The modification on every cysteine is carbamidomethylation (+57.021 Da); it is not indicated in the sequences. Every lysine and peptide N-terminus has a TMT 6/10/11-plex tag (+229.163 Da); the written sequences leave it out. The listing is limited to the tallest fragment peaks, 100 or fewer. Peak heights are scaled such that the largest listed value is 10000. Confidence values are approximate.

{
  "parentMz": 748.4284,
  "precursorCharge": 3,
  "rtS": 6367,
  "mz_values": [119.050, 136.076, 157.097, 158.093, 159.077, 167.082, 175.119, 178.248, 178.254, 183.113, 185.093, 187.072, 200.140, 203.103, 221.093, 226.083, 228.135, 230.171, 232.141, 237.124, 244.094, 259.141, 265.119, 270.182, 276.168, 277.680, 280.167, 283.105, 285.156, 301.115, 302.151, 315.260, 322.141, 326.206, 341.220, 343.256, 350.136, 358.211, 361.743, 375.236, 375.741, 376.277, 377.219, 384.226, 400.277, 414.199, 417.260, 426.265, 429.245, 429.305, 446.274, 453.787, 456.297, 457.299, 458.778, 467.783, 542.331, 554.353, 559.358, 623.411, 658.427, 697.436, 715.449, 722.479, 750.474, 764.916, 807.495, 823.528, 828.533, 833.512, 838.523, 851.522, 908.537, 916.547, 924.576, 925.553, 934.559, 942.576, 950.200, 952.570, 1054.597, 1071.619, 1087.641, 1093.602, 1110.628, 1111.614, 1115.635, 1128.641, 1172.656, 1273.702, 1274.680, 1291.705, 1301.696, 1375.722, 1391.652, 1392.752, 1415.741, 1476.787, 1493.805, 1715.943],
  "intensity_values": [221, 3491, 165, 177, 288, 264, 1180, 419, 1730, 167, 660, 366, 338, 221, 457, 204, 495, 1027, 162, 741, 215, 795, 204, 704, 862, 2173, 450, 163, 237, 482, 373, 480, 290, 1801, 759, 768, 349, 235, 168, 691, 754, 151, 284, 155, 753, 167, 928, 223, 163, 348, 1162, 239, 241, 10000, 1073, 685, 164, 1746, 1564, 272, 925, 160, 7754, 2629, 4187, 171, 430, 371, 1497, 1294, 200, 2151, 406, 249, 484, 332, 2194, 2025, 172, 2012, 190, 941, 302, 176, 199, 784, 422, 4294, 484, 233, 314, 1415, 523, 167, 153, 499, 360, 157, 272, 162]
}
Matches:
#1 LGGPPVTTYGENIGVLAVTR 99%
Modifications: only the fixed ones
Error: +4.9 ppm
Bonds covered: 18 of 19
Precursor neutral mass: 2242.263 Da
Peak identities:
136.076: Imm-Y
157.097: int GV
158.093: y1-NH3+
159.077: int GE-CO
175.119: y1+
185.093: int TT-H2O
187.072: int GE
200.140: int NI-CO
203.103: int TT
221.093: int YG
226.083: int EN-H2O
228.135: int NI
230.171: whole tag
237.124: int TY-CO
244.094: int EN
259.141: y2-NH3+
265.119: int TY
270.182: int IGV
276.168: y2+
283.105: int GEN-H2O
285.156: int NIG
301.115: int GEN
315.260: a1+
322.141: int TYG
341.220: int GVLA
343.256: b1+
350.136: int YGE
358.211: y3-NH3+
375.236: y3+
384.226: int NIGV
400.277: b2+
414.199: int GENI
429.245: y4-NH3+
429.305: a3+
446.274: y4+
457.299: b3+
542.331: y5-NH3+
554.353: b4+
559.358: y5+
658.427: y6+
697.436: y7-H2O+
715.449: y7+
722.479: a6+
750.474: b6+
823.528: a7+
828.533: y8+
833.512: b7-H2O+
851.522: b7+
924.576: a8+
925.553: y9-NH3+
934.559: b8-H2O+
942.576: y9+
952.570: b8+
1054.597: y10-NH3+
1071.619: y10+
1087.641: a9+
1110.628: y11-H2O+
1111.614: y11-NH3+
1115.635: b9+
1128.641: y11+
1172.656: b10+
1273.702: y12-H2O+
1274.680: y12-NH3+
1291.705: y12+
1301.696: b11+
1375.722: y13-NH3+
1392.752: y13+
1415.741: b12+
1476.787: y14-NH3+
1493.805: y14+

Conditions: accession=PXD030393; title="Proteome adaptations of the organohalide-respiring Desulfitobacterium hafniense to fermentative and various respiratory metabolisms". The sample was taken from Desulfitobacterium hafniense DCB-2. Recorded for this sample: strain: DCB-2; material: cells; extract: OFF-Gel peptide fraction; fraction: 05. Enzyme used for proteolysis: trypsin. How were the spectra acquired? On Orbitrap Fusion Lumos, using HCD.